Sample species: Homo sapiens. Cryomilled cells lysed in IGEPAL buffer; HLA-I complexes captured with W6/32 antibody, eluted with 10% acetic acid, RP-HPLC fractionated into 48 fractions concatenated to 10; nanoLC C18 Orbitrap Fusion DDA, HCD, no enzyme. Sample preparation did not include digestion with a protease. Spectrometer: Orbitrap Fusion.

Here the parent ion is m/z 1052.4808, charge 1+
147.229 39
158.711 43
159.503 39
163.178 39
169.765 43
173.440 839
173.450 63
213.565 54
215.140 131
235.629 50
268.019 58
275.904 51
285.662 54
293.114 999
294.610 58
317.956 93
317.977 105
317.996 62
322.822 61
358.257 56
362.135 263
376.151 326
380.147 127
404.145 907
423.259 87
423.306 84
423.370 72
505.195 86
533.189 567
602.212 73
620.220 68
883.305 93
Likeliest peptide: [-17.0265]-QEYESSLTL, probable
Monoisotopic mass: 1051.4710 Da
Precursor error: +2.4 ppm
Explained intensity: 45%
Protein match: Anoctamin-5 (ANO5, Q75V66)
Organism: Homo sapiens
Interpreted peaks: y2-18 215.140; int(YES-18) 362.135; a3 376.151; int(YES) 380.147; b3 404.145; a4 505.195; b4 533.189; b5-18 602.212; b5 620.220